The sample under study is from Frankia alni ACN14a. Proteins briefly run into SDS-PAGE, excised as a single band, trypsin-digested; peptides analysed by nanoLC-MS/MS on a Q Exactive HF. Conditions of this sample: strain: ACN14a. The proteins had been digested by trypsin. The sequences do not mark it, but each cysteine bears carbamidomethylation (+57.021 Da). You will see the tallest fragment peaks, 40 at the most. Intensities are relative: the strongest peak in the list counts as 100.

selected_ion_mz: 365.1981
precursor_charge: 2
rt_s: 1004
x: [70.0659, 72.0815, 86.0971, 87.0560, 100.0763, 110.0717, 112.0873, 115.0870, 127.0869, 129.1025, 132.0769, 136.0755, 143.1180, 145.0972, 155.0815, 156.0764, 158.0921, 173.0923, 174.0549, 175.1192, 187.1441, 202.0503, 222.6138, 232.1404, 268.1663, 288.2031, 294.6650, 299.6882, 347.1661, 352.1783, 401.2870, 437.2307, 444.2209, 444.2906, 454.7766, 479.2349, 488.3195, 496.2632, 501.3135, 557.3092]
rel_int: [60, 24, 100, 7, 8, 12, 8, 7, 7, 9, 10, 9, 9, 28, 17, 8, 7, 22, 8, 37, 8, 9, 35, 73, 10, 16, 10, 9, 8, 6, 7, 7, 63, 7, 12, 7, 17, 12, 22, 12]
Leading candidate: ATLPDGR
Probability: 0.98
Chemical formula: C30H52N10O11
Calculated mass: 728.3817 Da
Precursor error: -0.1 ppm
Stretches of unproven order: A1-T2
Fragment ions: 175.1192 y1; 232.1404 y2; 347.1661 y3; 444.2209 y4; 222.6138 y4^2+; 557.3092 y5; 173.0923 b2; 158.0921 y1-17; 155.0815 b2-18; 268.1663 b3-18; 145.0972 a2; 70.0659 imm P; 86.0971 imm L/I; 112.0873 imm R-17